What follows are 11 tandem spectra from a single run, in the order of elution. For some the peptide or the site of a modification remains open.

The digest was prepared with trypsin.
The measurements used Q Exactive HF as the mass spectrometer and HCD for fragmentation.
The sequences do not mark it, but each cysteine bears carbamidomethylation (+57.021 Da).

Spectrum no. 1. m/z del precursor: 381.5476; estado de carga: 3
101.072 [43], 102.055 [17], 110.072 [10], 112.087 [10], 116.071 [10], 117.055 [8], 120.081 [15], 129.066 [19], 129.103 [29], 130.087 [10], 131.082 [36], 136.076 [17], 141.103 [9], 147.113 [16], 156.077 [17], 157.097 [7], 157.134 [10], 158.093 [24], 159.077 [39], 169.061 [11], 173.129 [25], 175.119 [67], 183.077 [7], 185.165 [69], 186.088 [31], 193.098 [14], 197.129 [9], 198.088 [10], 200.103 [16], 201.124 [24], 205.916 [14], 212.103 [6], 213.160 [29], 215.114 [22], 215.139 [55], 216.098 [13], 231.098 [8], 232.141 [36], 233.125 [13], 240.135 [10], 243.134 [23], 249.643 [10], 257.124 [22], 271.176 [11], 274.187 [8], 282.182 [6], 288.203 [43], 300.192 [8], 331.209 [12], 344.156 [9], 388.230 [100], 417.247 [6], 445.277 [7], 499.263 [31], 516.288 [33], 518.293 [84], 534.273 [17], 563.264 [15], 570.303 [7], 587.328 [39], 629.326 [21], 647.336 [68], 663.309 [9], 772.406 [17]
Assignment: VLSAGQAQGVGR [0.99]
Mods: none
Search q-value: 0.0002
Cleavage: one end was not made by the enzyme
Annotation: imm. Q (101.07), imm. R-17 (112.09), y1-17 (158.09), y1 (175.12), a2 (185.17), SAG-18 internal (198.09), b2 (213.16), y2-17 (215.11), SAG internal (216.10), y2 (232.14), AGQ internal (257.12), b3-18 (282.18), b3 (300.19), y3 (331.21), SAGQ internal (344.16), y4 (388.23), y5-17 (499.26), y5 (516.29), y6-17 (570.30), y6 (587.33), y8 (772.41)

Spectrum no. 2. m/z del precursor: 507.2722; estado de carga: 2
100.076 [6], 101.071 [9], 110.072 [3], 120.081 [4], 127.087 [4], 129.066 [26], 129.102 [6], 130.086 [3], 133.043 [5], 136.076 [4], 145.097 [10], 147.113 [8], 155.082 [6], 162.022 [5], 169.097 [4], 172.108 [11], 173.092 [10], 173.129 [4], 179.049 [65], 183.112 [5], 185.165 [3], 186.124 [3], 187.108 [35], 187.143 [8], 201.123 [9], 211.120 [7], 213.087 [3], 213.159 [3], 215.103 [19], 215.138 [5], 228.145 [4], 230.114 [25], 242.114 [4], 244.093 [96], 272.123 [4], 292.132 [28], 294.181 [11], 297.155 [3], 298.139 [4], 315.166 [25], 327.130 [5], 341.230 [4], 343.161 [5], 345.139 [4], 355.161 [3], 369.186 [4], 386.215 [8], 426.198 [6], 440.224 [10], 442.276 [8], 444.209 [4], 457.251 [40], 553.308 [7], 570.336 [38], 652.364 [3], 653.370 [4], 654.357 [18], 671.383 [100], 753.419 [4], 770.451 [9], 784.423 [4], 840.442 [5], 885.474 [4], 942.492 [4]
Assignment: AGDVTIARPN [0.99]
Mods: none
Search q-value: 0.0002
Cleavage: one end was not made by the enzyme
Annotation: a2 (101.07), b2 (129.07), VT-28 internal (173.13), VT-18 internal (183.11), DV-28 internal (187.11), TI-28 internal (187.14), VT internal (201.12), y2-17 (213.09), DV internal (215.10), TI internal (215.14), AR internal (228.15), y2 (230.11), b3 (244.09), GDV internal (272.12), a4 (315.17), IAR internal (341.23), b4 (343.16), y3-17 (369.19), y3 (386.22), b5-18 (426.20), y4-17 (440.22), TIAR internal (442.28), b5 (444.21), y4 (457.25), y5-17 (553.31), y5 (570.34), y6-18 (653.37), y6-17 (654.36), y6 (671.38), y7-17 (753.42), y7 (770.45), b8 (784.42), y8 (885.47), y9 (942.49)

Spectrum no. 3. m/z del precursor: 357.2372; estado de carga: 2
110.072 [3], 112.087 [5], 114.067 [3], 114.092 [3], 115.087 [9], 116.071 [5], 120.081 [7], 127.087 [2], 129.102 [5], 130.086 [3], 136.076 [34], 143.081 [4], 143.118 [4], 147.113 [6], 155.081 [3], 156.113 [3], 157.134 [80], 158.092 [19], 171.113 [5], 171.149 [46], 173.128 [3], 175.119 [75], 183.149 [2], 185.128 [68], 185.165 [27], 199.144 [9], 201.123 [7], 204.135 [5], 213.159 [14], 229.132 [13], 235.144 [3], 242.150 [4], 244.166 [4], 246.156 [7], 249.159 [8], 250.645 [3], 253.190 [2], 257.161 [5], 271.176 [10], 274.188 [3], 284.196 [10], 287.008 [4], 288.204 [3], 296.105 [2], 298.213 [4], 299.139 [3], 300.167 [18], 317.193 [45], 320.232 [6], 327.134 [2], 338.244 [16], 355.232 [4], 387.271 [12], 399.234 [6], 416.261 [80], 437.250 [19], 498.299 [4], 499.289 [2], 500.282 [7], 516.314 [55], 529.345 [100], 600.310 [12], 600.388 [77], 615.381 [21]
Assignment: IAIVAAR [0.99]
Mods: none
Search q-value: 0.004
Annotation: imm. R-17 (112.09), AA-28 internal (115.09), AA internal (143.08), VA-28 internal (143.12), a2 (157.13), y1-17 (158.09), VA internal (171.11), y1 (175.12), b2 (185.13), IV-28 internal (185.17), IV internal (213.16), y2-17 (229.13), VAA internal (242.15), y2 (246.16), AIV internal (284.20), b3 (298.21), y3-17 (300.17), y3 (317.19), AIVA internal (355.23), y4-17 (399.23), y4 (416.26), y5 (529.35), y6 (600.39)

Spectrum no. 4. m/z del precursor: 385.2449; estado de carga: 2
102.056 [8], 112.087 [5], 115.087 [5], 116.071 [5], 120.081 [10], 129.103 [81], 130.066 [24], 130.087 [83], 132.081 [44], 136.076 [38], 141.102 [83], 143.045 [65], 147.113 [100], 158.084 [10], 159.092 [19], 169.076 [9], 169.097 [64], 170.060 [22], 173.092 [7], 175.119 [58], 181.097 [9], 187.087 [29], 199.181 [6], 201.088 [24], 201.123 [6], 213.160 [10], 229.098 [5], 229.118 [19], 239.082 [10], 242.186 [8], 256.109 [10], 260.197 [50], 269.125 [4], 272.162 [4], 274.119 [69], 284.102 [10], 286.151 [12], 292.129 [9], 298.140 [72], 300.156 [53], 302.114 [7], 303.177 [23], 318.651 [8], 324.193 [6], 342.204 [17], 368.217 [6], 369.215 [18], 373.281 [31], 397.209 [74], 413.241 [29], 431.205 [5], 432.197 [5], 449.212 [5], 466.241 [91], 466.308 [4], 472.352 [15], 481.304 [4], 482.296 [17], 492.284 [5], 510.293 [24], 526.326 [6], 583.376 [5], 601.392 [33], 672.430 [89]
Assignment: PAEVLLK [0.99]
Mods: none
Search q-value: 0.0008
Annotation: imm. E (102.06), y1-18 (129.10), y1-17 (130.09), a2 (141.10), y1 (147.11), b2 (169.10), AE-28 internal (173.09), AE internal (201.09), EV-28 internal (201.12), VL internal (213.16), EV internal (229.12), y2-18 (242.19), y2 (260.20), b3 (298.14), AEV internal (300.16), EVL-18 internal (324.19), EVL internal (342.20), a4 (369.22), y3 (373.28), b4 (397.21), AEVL internal (413.24), y4 (472.35), a5 (482.30), b5-18 (492.28), b5 (510.29), y5 (601.39), y6 (672.43)

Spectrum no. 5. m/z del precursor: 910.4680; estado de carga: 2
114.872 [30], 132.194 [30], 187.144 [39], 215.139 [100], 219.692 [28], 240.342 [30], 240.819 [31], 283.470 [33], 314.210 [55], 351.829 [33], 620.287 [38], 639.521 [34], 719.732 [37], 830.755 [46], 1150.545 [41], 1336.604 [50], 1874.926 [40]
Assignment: TLVVAADGSTATLTDAEGK [0.90]
Mods: none
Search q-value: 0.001
Cleavage: one end was not made by the enzyme
Annotation: a2 (187.14), b2 (215.14), b3 (314.21), y6 (620.29), y12 (1150.55), y14 (1336.60)

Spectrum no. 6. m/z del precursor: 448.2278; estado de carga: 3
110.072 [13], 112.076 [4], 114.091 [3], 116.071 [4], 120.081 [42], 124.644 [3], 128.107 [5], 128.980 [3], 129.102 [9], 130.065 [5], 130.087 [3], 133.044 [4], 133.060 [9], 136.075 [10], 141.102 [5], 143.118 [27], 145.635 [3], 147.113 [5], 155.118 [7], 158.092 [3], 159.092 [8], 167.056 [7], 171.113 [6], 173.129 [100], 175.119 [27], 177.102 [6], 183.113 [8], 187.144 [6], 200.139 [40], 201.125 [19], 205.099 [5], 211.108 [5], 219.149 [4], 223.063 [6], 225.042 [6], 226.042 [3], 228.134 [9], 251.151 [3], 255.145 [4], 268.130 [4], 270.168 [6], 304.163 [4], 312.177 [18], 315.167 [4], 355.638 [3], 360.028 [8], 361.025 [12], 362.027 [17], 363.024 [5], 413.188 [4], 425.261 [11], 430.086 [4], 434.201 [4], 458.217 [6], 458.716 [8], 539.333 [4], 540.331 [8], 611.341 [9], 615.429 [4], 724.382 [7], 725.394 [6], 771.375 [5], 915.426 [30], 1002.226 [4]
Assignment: SLNIGSCWIHR [0.99]
Mods: only the fixed ones
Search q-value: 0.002
Cleavage: one end was not made by the enzyme
Annotation: imm. H (110.07), imm. C(cam) (133.04), IG-28 internal (143.12), y1-17 (158.09), imm. W (159.09), IG internal (171.11), a2 (173.13), y1 (175.12), b2-18 (183.11), LN-28 internal (200.14), b2 (201.13), LN internal (228.13), IH internal (251.15), y2 (312.18), b3 (315.17), y3 (425.26), y7(2+) (458.22), y4 (611.34), y5 (771.38), y7 (915.43)

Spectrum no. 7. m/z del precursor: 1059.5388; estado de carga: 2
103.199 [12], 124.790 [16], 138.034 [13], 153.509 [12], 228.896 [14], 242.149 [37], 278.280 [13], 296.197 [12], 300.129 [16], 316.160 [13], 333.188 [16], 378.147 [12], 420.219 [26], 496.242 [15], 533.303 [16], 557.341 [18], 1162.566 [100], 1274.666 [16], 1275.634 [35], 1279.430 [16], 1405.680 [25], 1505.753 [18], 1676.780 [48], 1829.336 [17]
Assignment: VTLQGNTEIGENSEILSGTR [0.90]
Mods: none
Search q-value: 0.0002
Cleavage: one end was not made by the enzyme
Annotation: LQ internal (242.15), b3-18 (296.20), QGN internal (300.13), y3-17 (316.16), y3 (333.19), y4 (420.22), y5 (533.30), y11 (1162.57), y14 (1505.75)

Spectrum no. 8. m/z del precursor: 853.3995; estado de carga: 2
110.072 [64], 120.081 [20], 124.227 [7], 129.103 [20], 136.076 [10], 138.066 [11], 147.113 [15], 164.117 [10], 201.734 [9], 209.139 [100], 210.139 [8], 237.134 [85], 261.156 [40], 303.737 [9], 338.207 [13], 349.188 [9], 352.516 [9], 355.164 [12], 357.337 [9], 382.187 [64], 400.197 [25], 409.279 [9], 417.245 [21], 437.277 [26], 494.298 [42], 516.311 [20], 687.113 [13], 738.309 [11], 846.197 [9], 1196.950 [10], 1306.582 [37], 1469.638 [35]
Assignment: HVYPQETLMEEAMK [0.90]
Mods: none
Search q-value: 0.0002
Cleavage: one end was not made by the enzyme
Annotation: imm. H (110.07), y1-18 (129.10), imm. Y (136.08), y1 (147.11), a2 (209.14), b2 (237.13), y3 (349.19), b3-18 (382.19), b3 (400.20), y6 (738.31), y11 (1306.58), y12 (1469.64)

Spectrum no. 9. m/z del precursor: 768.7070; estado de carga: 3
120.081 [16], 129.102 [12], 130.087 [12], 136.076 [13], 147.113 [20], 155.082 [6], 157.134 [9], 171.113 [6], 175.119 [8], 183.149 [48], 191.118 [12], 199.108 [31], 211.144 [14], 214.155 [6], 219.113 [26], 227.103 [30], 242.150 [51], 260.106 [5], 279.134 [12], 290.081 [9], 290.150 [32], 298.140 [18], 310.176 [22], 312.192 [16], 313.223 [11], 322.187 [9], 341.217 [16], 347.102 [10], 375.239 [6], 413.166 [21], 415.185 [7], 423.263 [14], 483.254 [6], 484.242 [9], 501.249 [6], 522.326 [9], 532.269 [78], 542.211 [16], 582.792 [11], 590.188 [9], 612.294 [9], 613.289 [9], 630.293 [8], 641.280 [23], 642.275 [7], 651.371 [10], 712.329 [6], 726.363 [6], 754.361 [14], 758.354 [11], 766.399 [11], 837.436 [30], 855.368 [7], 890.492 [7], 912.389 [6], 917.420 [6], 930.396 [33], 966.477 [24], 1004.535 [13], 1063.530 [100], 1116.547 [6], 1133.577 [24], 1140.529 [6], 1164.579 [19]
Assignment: AGIVCEGAN[Deamidated]GPITPEADEVLYK [0.95]
Mods: deamidation on N9
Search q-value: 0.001
Annotation: y1-18 (129.10), y1-17 (130.09), imm. Y (136.08), y1 (147.11), GP internal (155.08), GI internal (171.11), PI-28 internal (183.15), TP internal (199.11), PI internal (211.14), a3 (214.16), PE internal (227.10), b3 (242.15), VC internal (260.11), CE internal (290.08), PEA internal (298.14), y2 (310.18), PIT internal (312.19), a4 (313.22), b4 (341.22), CEG internal (347.10), PEAD internal (413.17), ADEV internal (415.19), y3 (423.26), b5 (501.25), y4 (522.33), y9(2+) (532.27), PEADE internal (542.21), y10(2+) (582.79), b6 (630.29), PEADEV internal (641.28), y5 (651.37), b8 (758.35), y6 (766.40), y7 (837.44), b9-18 (855.37), b10-18 (912.39), b10 (930.40), y8 (966.48), y9 (1063.53), b12 (1140.53), y10 (1164.58)

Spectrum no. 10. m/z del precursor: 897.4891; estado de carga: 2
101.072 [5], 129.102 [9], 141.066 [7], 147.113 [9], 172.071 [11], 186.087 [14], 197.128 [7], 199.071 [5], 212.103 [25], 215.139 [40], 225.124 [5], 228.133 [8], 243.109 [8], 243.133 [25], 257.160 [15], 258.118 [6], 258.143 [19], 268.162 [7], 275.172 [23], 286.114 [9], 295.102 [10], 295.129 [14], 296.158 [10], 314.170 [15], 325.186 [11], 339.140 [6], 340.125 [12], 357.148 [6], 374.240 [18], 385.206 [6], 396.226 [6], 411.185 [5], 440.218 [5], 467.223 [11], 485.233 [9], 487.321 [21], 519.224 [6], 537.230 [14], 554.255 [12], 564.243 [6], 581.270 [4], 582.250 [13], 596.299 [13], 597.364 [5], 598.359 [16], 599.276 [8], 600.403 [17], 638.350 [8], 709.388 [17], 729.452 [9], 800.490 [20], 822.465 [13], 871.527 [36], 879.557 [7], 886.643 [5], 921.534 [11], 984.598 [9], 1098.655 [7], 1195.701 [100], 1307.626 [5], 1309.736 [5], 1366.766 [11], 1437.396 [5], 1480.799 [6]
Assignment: unidentified

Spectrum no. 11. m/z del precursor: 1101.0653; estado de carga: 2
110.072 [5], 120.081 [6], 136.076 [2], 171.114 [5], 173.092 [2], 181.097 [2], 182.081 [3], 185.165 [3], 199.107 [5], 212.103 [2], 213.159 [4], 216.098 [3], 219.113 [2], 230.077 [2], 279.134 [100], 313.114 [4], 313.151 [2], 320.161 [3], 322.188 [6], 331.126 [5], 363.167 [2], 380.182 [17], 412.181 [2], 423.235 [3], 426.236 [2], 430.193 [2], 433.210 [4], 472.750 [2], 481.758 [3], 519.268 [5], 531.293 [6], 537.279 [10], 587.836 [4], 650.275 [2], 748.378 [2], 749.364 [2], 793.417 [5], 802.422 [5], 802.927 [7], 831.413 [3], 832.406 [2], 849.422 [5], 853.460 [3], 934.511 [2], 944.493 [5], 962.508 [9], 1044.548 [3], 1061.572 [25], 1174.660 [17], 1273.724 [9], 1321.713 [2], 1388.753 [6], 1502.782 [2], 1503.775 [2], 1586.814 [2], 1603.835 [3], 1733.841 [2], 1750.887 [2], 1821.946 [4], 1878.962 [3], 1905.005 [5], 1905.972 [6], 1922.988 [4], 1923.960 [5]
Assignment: IAHTNPNTLVIVDNTFATPY [0.99]
Mods: none
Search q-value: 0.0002
Cleavage: one end was not made by the enzyme
Annotation: imm. H (110.07), imm. F (120.08), imm. Y (136.08), TP-28 internal (171.11), AT internal (173.09), TP-18 internal (181.10), y1 (182.08), LV-28 internal (185.17), TP internal (199.11), NP internal (212.10), LV internal (213.16), TN internal (216.10), FA internal (219.11), DN internal (230.08), y2 (279.13), DNT-18 internal (313.11), TNP internal (313.15), TFA internal (320.16), b3 (322.19), DNT internal (331.13), NTF internal (363.17), y3 (380.18), b4 (423.24), PNTL internal (426.24), VDNT internal (430.19), y4-18 (433.21), b5-18 (519.27), b10(2+) (531.29), b5 (537.28), b11(2+) (587.84), b7 (748.38), b15-18(2+) (793.42), b15(2+) (802.42), b15(2+) 13C (802.93), b8-18 (831.41), b8-17 (832.41), b8 (849.42), a9 (934.51), b9-18 (944.49), b9 (962.51), b10-17 (1044.55), b10 (1061.57), b11 (1174.66), b12 (1273.72), b13 (1388.75), b14 (1502.78), b14 13C (1503.78), b15-17 (1586.81), b15 (1603.84), b17 (1821.95), b18-18 (1905.01), b18-17 (1905.97), b18 (1922.99)